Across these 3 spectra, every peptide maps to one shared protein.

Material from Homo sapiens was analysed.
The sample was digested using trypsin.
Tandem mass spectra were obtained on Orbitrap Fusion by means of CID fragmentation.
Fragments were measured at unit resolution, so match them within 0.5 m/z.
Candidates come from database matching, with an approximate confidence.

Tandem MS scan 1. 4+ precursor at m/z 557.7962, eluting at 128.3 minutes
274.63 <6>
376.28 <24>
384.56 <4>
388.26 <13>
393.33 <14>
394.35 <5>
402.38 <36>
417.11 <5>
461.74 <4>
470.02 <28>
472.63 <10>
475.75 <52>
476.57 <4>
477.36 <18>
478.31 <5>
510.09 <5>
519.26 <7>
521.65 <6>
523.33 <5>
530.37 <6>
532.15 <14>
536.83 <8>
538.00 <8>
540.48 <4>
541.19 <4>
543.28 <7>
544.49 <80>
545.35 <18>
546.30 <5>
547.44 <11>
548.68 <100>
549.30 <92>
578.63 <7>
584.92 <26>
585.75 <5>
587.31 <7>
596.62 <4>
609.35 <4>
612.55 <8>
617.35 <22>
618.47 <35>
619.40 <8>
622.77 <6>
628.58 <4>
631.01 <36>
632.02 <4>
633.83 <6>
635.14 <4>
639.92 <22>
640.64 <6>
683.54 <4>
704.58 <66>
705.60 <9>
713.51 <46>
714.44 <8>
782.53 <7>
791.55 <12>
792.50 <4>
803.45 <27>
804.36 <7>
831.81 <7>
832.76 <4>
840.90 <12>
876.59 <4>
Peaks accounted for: 376.28 y1, 477.36 y2, 639.92 y10++, 713.51 y11++, 617.35 b4, 803.45 b5, 402.38 b5++, 475.75 b6++, 633.83 b9++, 791.55 b12++, 840.90 b13++, 536.83 y8-H2O++, 631.01 y10-H2O++, 704.58 y11-H2O++, 388.26 a2, 478.31 y2 13C, 804.36 b5 13C
Suggested sequence: (tmt)-GENSWFSTQVDTVATK(tmt)
Est. probability: 99%

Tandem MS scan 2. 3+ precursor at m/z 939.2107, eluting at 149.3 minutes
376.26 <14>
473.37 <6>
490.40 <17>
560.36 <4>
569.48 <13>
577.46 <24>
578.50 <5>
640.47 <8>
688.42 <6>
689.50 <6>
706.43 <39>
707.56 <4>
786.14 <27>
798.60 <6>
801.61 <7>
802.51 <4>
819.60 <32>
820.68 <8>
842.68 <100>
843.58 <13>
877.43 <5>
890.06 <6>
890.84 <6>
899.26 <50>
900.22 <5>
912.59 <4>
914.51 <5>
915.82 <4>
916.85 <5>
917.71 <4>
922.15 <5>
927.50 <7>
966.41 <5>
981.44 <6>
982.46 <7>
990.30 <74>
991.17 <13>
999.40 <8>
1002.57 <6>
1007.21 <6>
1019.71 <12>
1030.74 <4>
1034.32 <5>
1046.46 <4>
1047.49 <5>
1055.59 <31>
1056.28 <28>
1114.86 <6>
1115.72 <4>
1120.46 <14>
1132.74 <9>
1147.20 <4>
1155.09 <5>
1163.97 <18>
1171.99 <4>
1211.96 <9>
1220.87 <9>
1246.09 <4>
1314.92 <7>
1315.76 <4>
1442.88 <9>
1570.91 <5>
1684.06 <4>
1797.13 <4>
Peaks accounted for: 376.26 y1, 490.40 y2, 577.46 y3, 706.43 y4, 819.60 y5, 1019.71 y7, 1132.74 y8, 569.48 b3, 640.47 b4, 798.60 b6, 912.59 b7, 1314.92 b11, 1442.88 b12, 1570.91 b13, 786.14 b13++, 1684.06 b14, 842.68 b14++, 1797.13 b15, 899.26 b15++, 999.40 b17++, 1055.59 b18++, 1120.46 b19++, 1163.97 b20++, 1220.87 b21++, 473.37 y2-NH3, 560.36 y3-NH3, 688.42 y4-H2O, 689.50 y4-NH3, 801.61 y5-H2O, 914.51 y6-H2O, 1002.57 y7-NH3, 890.06 b15-H2O++, 990.30 b17-H2O++, 1211.96 b21-H2O++, 578.50 y3 13C, 707.56 y4 13C, 820.68 y5 13C, 1315.76 b11 13C
Suggested sequence: (tmt)-LLIAGTNSSDLQQILSLLESNK(tmt)
Est. probability: 99%

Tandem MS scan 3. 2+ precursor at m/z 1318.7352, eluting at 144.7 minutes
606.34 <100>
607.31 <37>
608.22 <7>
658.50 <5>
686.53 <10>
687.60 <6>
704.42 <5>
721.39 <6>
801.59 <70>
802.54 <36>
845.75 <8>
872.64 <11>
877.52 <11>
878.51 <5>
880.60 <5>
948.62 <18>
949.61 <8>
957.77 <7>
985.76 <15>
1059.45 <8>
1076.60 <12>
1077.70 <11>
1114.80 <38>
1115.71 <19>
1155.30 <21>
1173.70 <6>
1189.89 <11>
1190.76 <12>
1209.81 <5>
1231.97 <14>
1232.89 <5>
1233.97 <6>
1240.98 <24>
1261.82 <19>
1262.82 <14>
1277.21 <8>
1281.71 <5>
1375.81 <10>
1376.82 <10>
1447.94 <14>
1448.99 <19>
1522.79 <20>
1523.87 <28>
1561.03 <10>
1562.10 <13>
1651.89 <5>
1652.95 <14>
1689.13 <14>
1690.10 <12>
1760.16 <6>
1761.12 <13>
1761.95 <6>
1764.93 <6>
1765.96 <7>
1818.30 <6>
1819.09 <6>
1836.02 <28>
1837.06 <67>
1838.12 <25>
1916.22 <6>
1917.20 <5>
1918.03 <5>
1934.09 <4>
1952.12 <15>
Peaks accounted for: 606.34 y5, 721.39 y6, 877.52 y8, 948.62 y9, 1076.60 y10, 1189.89 y11, 1375.81 y12, 1522.79 y13, 1651.89 y14, 1764.93 y15, 1836.02 y16, 686.53 b2, 801.59 b3, 872.64 b4, 985.76 b5, 1114.80 b6, 1261.82 b7, 1447.94 b8, 1561.03 b9, 1689.13 b10, 1760.16 b11, 880.60 b11++, 1916.22 b13, 1231.97 b18++, 704.42 y6-NH3, 1934.09 y17-NH3, 658.50 a2, 957.77 a5, 1233.97 a7, 607.31 y5 13C, 687.60 b2 13C, 802.54 b3 13C, 878.51 y8 13C, 949.61 y9 13C, 1115.71 b6 13C, 1262.82 b7 13C, 1376.82 y12 13C, 1690.10 b10 13C, 1765.96 y15 13C, 1917.20 b13 13C
Suggested sequence: (tmt)-VK(tmt)DALEFWLQAGVDGFQVR
Est. probability: 99%

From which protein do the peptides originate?
Amino acid transporter heavy chain SLC3A2 (SLC3A2, P08195).

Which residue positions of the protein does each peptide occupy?
GENSWFSTQVDTVATK (314-329), VKDALEFWLQAGVDGFQVR (330-348), LLIAGTNSSDLQQILSLLESNK (375-396).

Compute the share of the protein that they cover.
Sequence coverage is 9% (57 of 630 residues).